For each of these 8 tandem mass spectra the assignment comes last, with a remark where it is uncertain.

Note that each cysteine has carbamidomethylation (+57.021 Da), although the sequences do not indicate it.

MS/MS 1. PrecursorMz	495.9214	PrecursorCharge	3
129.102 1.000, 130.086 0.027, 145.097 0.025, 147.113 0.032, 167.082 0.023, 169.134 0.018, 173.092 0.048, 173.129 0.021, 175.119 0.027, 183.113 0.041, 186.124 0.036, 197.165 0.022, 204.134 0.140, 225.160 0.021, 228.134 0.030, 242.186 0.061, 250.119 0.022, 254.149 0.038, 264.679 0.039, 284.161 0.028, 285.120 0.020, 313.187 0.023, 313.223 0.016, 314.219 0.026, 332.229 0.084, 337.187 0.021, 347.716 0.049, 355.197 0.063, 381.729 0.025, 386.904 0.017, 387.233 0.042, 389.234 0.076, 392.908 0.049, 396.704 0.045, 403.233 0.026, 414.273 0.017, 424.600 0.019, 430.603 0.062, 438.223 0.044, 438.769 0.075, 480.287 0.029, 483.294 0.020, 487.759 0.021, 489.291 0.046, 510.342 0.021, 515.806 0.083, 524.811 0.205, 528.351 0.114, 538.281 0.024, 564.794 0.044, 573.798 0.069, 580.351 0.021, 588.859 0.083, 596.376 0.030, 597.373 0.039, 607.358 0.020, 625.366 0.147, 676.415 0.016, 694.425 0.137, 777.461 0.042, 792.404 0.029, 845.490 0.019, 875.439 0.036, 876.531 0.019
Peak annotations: 147.113 y1, 204.134 y2, 332.229 y3, 528.351 y5, 264.679 y5^2, 792.404 y7, 396.704 y7^2, 242.186 b2, 313.223 b3, 414.273 b4, 129.102 y1-H2O, 130.086 y1-NH3, 186.124 y2-H2O, 314.219 y3-H2O, 597.373 y6-H3PO4, 694.425 y7-H3PO4, 347.716 y7-H3PO4^2, 875.439 y8-H3PO4, 438.223 y8-H3PO4^2, 487.759 y9-H3PO4^2, 538.281 y10-H3PO4^2, 573.798 y11-H3PO4^2, 225.160 b2-NH3, 596.376 b6-H3PO4
Interpretation: LKATVT[Phospho]PS[Phospho]PVKGK (confident, 99%)
Error: +1.3 ppm; Residues whose order the peaks leave open: L1-K2, V5-T6, P7-S8, P9-V10

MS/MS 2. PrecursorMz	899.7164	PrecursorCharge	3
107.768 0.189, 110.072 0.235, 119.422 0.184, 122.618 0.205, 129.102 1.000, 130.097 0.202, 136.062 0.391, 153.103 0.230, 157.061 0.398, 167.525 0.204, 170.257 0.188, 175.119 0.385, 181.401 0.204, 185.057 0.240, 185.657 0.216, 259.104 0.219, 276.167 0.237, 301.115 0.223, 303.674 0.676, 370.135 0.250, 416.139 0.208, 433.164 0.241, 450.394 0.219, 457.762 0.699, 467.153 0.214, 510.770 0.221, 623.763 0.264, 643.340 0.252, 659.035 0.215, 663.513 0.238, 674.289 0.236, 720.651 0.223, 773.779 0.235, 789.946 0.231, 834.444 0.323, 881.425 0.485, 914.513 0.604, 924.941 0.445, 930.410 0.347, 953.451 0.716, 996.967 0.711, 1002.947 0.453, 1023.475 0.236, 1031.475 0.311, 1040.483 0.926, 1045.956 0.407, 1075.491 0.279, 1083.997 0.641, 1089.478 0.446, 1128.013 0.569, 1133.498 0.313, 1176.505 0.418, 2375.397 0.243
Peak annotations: none
Interpretation: no peptide assigned

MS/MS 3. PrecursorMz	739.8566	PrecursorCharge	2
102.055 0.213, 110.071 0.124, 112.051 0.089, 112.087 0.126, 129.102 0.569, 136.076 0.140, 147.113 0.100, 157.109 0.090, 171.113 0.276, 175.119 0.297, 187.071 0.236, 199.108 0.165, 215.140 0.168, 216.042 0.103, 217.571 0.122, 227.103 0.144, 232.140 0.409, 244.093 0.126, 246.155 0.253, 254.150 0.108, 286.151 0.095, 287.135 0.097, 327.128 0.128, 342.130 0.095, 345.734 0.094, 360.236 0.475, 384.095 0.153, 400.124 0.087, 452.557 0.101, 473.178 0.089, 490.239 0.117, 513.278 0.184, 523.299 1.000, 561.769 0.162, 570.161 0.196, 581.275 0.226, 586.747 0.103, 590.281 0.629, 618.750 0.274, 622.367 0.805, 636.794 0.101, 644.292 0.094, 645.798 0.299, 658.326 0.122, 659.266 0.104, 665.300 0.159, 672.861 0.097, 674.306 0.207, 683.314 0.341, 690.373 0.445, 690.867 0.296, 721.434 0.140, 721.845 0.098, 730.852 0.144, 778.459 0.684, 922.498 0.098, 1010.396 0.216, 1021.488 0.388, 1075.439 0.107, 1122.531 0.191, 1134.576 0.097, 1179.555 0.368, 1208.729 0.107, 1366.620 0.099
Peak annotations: 175.119 y1, 232.140 y2, 360.236 y3, 523.299 y4, 622.367 y5, 721.434 y6, 778.459 y7, 1021.488 y8, 1122.531 y9, 561.769 y9^2, 1179.555 y10, 590.281 y10^2, 683.314 y12^2, 171.113 b2, 157.109 y1-H2O, 581.275 y10-H2O^2, 645.798 y11-H2O^2, 674.306 y12-H2O^2, 644.292 b12-NH3^2, 690.867 p-H3PO4^2, 730.852 p-H2O^2, 187.071 int GE, 244.093 int GEG, 400.124 int Y[Phospho]GV, 102.055 imm(E), 112.087 imm(R-NH3), 136.076 imm(Y), 216.042 imm(Y(ph))
Interpretation: IGEGTY[Phospho]GVVYKGR (confident, 99%)
Error: +1.4 ppm; Residues whose order the peaks leave open: none

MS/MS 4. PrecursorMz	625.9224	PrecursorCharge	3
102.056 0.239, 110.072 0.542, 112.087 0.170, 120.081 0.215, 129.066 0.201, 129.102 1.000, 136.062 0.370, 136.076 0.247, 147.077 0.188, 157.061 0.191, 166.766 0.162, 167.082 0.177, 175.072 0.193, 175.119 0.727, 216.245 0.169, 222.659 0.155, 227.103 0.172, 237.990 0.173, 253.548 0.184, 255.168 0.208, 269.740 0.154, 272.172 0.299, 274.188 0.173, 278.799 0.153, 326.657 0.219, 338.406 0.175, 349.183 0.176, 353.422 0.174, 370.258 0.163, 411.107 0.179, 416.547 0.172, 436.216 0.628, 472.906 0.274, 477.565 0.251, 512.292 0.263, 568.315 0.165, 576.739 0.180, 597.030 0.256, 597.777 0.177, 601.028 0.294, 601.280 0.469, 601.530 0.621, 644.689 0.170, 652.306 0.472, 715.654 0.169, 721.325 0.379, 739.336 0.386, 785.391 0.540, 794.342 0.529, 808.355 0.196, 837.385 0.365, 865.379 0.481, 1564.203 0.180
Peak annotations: none
Interpretation: unidentified

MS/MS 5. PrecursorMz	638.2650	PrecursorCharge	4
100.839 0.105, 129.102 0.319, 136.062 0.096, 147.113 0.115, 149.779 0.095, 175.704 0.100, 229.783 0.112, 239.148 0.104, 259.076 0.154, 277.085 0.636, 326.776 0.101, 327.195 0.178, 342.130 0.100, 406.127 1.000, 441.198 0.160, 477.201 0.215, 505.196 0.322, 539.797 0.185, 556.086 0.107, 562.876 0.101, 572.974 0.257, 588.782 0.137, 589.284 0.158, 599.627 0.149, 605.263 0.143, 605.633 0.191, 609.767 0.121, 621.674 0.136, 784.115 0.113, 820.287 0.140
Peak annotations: none
Interpretation: unassigned

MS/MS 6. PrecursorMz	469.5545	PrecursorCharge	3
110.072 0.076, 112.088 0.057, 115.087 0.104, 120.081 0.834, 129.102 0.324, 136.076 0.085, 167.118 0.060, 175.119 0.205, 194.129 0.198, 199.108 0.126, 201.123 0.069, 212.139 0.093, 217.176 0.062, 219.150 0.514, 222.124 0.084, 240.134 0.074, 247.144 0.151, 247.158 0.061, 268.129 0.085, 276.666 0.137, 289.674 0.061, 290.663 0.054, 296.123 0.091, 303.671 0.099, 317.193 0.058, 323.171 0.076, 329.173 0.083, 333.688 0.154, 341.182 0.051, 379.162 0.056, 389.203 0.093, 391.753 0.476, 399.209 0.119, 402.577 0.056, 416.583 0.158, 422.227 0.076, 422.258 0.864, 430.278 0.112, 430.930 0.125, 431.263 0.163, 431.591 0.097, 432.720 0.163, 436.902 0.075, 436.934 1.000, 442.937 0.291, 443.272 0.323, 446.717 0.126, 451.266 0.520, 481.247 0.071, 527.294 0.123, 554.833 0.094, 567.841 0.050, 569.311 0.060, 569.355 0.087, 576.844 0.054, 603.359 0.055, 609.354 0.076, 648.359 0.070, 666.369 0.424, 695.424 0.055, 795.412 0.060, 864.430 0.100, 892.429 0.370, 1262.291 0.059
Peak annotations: 175.119 y1, 399.209 y3, 569.311 y5, 666.369 y6, 333.688 y6^2, 795.412 y7, 247.144 b2, 648.359 y6-H2O, 389.203 y7-H2O^2, 864.430 y8-H3PO4, 432.720 y8-H3PO4^2, 481.247 y9-H3PO4^2, 219.150 a2, 436.902 p-H3PO4^3, 110.072 imm(H), 112.088 imm(R-NH3), 120.081 imm(F)
Interpretation: FVTPS[Phospho]EPVAHSR (confident, 98%)
Error: +1.8 ppm; Residues whose order the peaks leave open: F1-V2, T3-S5, V8-A9, H10-S11

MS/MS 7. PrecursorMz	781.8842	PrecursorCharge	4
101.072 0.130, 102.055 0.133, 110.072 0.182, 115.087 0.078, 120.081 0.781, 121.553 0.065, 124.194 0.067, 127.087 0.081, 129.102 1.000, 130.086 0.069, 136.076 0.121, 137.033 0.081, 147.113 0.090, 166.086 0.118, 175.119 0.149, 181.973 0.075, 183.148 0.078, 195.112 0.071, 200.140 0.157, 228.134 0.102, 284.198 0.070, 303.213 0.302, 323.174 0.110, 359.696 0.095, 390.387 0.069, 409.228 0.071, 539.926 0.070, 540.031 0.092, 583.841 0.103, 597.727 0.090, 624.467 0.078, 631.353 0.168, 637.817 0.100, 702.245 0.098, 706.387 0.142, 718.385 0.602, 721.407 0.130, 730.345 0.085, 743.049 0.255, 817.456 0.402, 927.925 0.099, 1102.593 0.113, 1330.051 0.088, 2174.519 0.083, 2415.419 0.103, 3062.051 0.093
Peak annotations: none
Interpretation: unidentified

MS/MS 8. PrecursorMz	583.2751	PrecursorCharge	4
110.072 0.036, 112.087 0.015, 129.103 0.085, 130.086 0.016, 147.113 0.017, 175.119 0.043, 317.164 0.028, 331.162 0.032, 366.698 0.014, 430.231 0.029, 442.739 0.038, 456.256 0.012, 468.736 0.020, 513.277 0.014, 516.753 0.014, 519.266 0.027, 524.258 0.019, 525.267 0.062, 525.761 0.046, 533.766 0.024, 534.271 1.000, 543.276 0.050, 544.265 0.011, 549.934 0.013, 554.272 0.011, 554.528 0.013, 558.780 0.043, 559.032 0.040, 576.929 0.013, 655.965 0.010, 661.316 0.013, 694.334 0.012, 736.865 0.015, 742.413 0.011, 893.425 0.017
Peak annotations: none
Interpretation: unidentified

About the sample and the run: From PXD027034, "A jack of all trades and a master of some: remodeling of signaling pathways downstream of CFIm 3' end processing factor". Material from Homo sapiens was analysed. Acquired on Q Exactive HF.